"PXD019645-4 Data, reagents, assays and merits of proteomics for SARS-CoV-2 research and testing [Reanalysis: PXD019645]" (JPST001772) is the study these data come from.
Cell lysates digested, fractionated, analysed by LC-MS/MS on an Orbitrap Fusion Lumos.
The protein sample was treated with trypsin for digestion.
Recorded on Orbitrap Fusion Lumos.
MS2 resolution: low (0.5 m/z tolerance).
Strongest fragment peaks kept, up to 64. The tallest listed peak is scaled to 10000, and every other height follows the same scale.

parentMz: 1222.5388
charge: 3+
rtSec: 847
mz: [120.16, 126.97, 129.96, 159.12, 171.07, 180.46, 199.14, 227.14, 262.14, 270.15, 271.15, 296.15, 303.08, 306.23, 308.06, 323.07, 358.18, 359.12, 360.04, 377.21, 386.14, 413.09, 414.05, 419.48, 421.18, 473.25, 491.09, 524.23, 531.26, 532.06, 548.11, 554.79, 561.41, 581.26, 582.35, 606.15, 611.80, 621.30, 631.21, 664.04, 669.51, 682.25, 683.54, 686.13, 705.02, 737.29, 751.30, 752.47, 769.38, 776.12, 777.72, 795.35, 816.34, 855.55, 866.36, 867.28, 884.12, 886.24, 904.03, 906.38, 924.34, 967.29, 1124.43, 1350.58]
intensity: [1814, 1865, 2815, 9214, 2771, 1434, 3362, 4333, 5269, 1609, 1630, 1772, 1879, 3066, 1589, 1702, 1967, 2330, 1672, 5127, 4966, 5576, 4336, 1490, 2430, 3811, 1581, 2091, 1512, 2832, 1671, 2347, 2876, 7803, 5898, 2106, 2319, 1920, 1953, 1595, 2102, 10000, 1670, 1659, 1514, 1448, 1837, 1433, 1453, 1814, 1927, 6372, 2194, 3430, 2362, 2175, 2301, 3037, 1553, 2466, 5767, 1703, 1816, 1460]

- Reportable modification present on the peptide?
  Nope.

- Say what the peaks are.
  120.16,immonium F
159.12,immonium W
262.14,y2
271.15,b2
358.18,a3
359.12,y3-H2O
377.21,y3
386.14,b3
473.25,b4
524.23,y4
581.26,y5
682.25,y6
737.29,b6
795.35,y7
866.36,b7
886.24,b14 2+
904.03,y17-H2O 2+
906.38,y8-H2O
924.34,y8
1124.43,b9
1350.58,b11

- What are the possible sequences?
  #1 RNDSYTEEEPEWFSAGPTSQSETIELTGFDDK 99%